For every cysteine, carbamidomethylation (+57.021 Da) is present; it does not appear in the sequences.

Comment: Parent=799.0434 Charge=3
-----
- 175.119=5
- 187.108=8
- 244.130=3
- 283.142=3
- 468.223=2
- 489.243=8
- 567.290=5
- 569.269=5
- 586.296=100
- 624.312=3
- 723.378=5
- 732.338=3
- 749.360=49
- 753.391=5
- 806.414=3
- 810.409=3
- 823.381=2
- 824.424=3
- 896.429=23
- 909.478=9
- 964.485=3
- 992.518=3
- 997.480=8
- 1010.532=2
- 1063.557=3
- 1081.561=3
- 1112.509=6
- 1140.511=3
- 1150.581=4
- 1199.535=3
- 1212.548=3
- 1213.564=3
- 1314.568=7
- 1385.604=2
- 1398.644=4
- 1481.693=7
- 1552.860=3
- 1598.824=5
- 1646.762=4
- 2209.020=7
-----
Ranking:
  SVGATTHVGVTAS[Formyl]SDTFYPGQER (0.75)
  SVGATTHVGVTASS[Formyl]DTFYPGQER (0.10)
Too few site-determining ions to place the modification firmly.
Protein match: Uridine phosphorylase (udp, A0A0P8J701) | Residues: 146-168 | Taxon: Enterobacter cloacae | Precursor neutral mass: 2394.108 Da
Annotation, taking the likeliest candidate: 586.296 = y5, 749.360 = y6, 896.429 = y7, 909.478 = b10, 997.480 = y8, 489.243 = y4, 187.108 = b2, 1481.693 = b16-H2O, 2209.020 = y21, 1314.568 = y11, 1112.509 = y9, 175.119 = y1, 753.391 = b8, 569.269 = y5-NH3, 1398.644 = b15, 1646.762 = b17, 1081.561 = b12, 1063.557 = b12-H2O, 244.130 = b3, 992.518 = b11-H2O, 732.338 = y6-NH3, 810.409 = b9, 283.142 = PGQ internal, 1199.535 = y10, 1010.532 = b11, 1385.604 = y12

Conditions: This one is from Enterobacter cloacae. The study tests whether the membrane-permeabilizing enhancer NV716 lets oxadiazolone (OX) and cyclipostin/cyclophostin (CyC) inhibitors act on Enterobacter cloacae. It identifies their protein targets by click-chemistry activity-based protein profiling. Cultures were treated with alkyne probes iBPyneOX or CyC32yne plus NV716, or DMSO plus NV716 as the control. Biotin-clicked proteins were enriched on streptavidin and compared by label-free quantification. Experimental condition: strain: ATCC 23355; material: cell lysate; extract: streptavidin enrichment of click-labelled proteins. Enzymatic digestion was performed using trypsin. The mass spectrometer used for acquisition was Q Exactive Plus. Where isotope peaks gave a fragment's charge, it was converted to its singly charged m/z.